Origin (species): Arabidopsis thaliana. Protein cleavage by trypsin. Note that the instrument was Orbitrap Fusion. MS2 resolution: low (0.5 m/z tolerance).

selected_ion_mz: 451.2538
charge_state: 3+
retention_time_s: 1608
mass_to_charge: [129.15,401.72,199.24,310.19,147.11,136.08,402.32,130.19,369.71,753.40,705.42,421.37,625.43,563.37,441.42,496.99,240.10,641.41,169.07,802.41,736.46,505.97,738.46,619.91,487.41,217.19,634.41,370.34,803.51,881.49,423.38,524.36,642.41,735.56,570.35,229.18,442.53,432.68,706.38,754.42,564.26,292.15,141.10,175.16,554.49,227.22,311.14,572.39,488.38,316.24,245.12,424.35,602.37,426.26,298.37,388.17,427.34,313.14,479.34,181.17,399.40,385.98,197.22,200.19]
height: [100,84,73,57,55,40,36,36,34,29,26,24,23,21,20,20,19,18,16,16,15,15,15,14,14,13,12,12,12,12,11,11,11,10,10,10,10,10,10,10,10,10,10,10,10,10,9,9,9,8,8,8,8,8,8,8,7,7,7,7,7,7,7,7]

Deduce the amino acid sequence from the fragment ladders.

Precursor m/z 451.2538, charge 3+, neutral mass 1350.740 Da.

Reading from the C-terminal end, the y series starts at water plus a proton (19.018):
y1 147.11: +128.09 = K/Q
y2 310.19: +163.08 = Y
y3 423.38: +113.19 = L/I
y4 524.36: +100.98 = T
y5 625.43: +101.07 = T
y6 753.40: +127.97 = K/Q
y7 881.49: +128.09 = K/Q
Spacing between the final y ion and MH+: 470.26 = a stretch of undetermined residues

From these steps alone: [470.26 Da](K/Q)(K/Q)TTLY(K/Q). Any L could be I.

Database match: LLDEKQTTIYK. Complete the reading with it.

470.26 Da is LLDE, whose residues add up to 470.238.
Its calculated mass is 1350.739 Da, and the precursor gives 1350.740.

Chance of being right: 99%
Matched peaks:
y1 +K: 147.11
y2 +Y: 310.19
y3 +I: 423.38
y4 +T: 524.36
y5 +T: 625.43
y5²⁺: 313.14
y6 +Q: 753.40
y7 +K: 881.49
y7²⁺: 441.42
y8²⁺ +E: 505.97
y9²⁺ +D: 563.37
y10²⁺ +L: 619.91
b2 +LL: 227.22
y1-H2O: 129.15
a2: 199.24
immonium Y: 136.08
y6 M+1: 754.42